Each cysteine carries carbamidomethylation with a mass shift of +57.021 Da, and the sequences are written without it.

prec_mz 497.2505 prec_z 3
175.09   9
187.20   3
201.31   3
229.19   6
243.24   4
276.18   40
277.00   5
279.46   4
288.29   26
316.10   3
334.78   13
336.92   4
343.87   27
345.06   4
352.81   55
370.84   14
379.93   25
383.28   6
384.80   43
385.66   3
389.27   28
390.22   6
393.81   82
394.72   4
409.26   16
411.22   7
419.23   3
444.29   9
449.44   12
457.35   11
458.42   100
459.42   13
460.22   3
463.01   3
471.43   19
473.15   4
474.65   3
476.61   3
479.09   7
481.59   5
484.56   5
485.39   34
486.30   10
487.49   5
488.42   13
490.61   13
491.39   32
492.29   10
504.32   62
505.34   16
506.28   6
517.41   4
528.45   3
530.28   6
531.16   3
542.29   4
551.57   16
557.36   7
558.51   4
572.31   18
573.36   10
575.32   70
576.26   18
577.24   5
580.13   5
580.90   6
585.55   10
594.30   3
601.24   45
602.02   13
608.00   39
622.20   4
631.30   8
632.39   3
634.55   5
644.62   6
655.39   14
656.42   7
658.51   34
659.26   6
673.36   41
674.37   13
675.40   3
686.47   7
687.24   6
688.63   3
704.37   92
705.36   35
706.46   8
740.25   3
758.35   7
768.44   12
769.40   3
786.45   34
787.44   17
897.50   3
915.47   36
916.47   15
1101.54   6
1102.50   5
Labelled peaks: 175.09 (y1); 276.18 (y2); 389.27 (y3); 504.32 (y4); 575.32 (y5); 288.29 (y5 2+); 704.37 (y6); 352.81 (y6 2+); 409.26 (y7 2+); 517.41 (y9 2+); 631.30 (y11 2+); 229.19 (b2); 457.35 (b4); 572.31 (b5); 673.36 (b6); 786.45 (b7); 393.81 (b7 2+); 915.47 (b8); 458.42 (b8 2+); 1101.54 (b10); 551.57 (b10 2+); 608.00 (b11 2+); 658.51 (b12 2+); 557.36 (y5-H2O); 343.87 (y6-H2O 2+); 768.44 (b7-H2O); 384.80 (b7-H2O 2+); 449.44 (b8-H2O 2+); 491.39 (parent-H2O 3+); 390.22 (y3 M+1); 505.34 (y4 M+1); 576.26 (y5 M+1); 674.37 (b6 M+1); 705.36 (y6 M+1); 769.40 (b7-H2O M+1); 787.44 (b7 M+1); 916.47 (b8 M+1); 1102.50 (b10 M+1)
Candidates, best first:
- IDDLDTIEADLTR (99%)
Elemental formula: C62H104N16O26
Calculated mass: 1488.7308 Da
Mass error: -0.7 ppm
Matched intensity: 70%
Neutral mass: 1488.730 Da
Order not fixed by the main ion series: I1-D2, D3-L4

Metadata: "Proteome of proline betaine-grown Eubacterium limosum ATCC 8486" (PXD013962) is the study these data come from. This one is from Eubacterium limosum. The study asks which enzymes let the human gut acetogen Eubacterium limosum demethylate proline betaine to N-methyl proline. Cells grown on defined medium with proline betaine were profiled by proteomics, and the proteomes were compared with lactate-grown cells to find the proline betaine:tetrahydrofolate methyltransferase system. Conditions of this sample: strain: ATCC 8486; material: cells; medium: defined medium with 50 mM proline betaine; treatment: growth substrate proline betaine. The digestion used trypsin. MS/MS acquired on Orbitrap Fusion. Fragment m/z values are accurate only to about 0.5.